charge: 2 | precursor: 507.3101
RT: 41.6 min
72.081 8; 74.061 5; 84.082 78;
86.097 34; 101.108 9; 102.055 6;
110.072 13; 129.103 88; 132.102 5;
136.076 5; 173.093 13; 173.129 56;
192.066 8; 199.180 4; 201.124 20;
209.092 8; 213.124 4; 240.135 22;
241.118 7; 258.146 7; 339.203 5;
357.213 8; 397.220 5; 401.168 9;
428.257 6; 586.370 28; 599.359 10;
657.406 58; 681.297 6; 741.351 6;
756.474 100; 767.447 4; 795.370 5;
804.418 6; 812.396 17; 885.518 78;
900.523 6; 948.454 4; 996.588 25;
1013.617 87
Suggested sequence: KEVAGLRQL
Confidence: 99%
Mods: none
Chemical formula: C44H80N14O13
Calculated mass: 1012.6029 Da
Precursor error: +2.7 ppm
Cleavages seen: 5 of 8
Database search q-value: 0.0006
Organism: Homo sapiens
Neutral mass: 1012.606 Da
Residues the ladder does not order: G5-Q8
Peak annotations: 72.081 is imm(V); 84.082 is imm(K-NH3); 86.097 is imm(L/I); 101.108 is a(1); 102.055 is imm(E); 132.102 is y(1); 240.135 is b(2)-H2O; 241.118 is b(2)-NH3; 258.146 is b(2); 339.203 is b(3)-H2O; 357.213 is b(3); 586.370 is y(5); 657.406 is y(6); 756.474 is y(7); 885.518 is y(8); 1013.617 is precursor

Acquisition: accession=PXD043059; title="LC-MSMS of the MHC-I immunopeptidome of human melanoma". The biological material was derived from Homo sapiens. Experimental condition: extract: MHC class I immunoprecipitated peptides. Data were acquired on peptides that had not been treated with a protease. Instrument for these spectra: orbitrap.